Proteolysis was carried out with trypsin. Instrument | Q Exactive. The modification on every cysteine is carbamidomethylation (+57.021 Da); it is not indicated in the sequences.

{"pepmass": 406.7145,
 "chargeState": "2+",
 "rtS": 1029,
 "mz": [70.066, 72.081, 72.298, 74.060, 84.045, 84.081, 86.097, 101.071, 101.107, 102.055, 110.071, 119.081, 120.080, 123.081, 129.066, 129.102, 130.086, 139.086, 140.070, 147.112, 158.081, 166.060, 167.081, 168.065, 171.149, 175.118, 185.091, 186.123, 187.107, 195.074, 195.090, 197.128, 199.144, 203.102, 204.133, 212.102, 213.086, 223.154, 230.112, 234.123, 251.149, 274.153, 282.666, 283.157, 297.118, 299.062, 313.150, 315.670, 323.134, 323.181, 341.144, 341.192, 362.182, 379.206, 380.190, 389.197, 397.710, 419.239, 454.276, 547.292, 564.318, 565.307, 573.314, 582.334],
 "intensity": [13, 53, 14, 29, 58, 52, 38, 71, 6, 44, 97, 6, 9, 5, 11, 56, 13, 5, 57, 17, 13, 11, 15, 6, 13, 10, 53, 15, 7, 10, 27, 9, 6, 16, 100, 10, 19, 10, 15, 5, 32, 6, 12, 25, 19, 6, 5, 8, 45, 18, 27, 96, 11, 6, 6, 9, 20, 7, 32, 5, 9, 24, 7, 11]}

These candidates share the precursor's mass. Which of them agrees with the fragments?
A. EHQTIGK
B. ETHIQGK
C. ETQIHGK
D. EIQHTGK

C: ETQIHGK. Matches (b and y ions) = 2 for A, 3 for B, 5 for C and 2 for D.

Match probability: 0.99
Matched peaks: imm. T at 74.06 | imm. E-H2O at 84.05 | imm. K-NH3 at 84.08 | imm. L/I at 86.10 | imm. Q at 101.07 | imm. K at 101.11 | a1 at 102.06 | imm. H at 110.07 | y1-H2O at 129.10 | y1-NH3 at 130.09 | y1 at 147.11 | y2-H2O at 186.12 | y2-NH3 at 187.11 | a2 at 203.10 | y2 at 204.13 | b2-H2O at 213.09 | y5-NH3^2+ at 283.16 | y3-H2O at 323.18 | b3-H2O at 341.14 | y3 at 341.19 | internal-QIH at 379.21 | precursor-H2O^2+ at 397.71 | y4 at 454.28 | y5-NH3 at 565.31 | y5 at 582.33